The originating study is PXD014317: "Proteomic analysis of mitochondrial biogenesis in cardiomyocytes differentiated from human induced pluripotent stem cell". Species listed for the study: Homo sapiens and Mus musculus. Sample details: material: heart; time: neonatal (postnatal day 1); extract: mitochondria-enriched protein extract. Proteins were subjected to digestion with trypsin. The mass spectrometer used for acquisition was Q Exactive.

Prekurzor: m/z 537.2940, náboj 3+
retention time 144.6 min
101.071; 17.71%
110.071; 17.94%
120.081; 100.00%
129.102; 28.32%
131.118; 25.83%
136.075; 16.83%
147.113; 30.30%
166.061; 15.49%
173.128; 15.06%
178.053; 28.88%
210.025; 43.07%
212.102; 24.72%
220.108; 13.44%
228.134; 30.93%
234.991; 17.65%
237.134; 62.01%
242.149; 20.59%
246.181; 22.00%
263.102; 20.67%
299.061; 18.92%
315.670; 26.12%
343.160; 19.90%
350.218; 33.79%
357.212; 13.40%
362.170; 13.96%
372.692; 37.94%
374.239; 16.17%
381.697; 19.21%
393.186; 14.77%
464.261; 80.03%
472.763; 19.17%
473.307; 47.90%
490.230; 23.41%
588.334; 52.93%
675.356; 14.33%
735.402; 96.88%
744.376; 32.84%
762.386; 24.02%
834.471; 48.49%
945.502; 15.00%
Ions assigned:
  101.07 immonium Q
  110.07 immonium H
  120.08 immonium F
  129.10 y1-H2O
  147.11 y1
  212.10 NP internal
  228.13 IN internal
  237.13 b2
  246.18 y2
  263.10 FD internal
  343.16 DVQ internal
  350.22 b3
  357.21 y3-NH3
  362.17 FDV internal
  372.69 b7-H2O++
  374.24 y3
  381.70 b7++
  464.26 b4
  473.31 y4
  490.23 FDVQ internal
  588.33 y5
  675.36 b6
  735.40 y6
  744.38 b7-H2O
  762.39 b7
Top candidate: VHINPNSLFDVQVK
Certainty: secure, 99%
Alternative assignments: none found
Mods: none | Chemical formula: C73H116N20O21 | Explained intensity: 72% | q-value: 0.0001